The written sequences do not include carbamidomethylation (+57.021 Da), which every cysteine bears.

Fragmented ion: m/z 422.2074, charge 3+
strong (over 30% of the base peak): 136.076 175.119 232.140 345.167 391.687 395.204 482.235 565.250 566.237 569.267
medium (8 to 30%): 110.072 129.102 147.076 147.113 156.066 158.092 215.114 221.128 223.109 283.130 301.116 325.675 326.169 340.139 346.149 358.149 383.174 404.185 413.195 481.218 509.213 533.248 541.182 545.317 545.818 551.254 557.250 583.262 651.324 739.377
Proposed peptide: QPHYGISSYGR 0.99
PTMs: none; Calculated monoisotopic mass: 1263.5996 Da; Explained intensity: 65%; Bonds covered: 7 of 10; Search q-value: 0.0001; Neutral mass: 1263.600 Da; Order not shown by the fragments: Q1-Y4
Fragment matches: 175.119 y1, 232.140 y2, 395.204 y3, 482.235 y4, 569.267 y5, 739.377 y7, 583.262 b5, 158.092 y1-NH3, 215.114 y2-NH3, 551.254 y5-H2O, 345.167 b3-H2O, 346.149 b3-NH3, 509.213 b4-NH3, 565.250 b5-H2O, 566.237 b5-NH3, 283.130 b5-H2O 2+, 358.149 int HYG, 110.072 immonium H, 136.076 immonium Y

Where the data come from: The peptides come from proteins digested with trypsin. For these measurements the instrument was Q Exactive.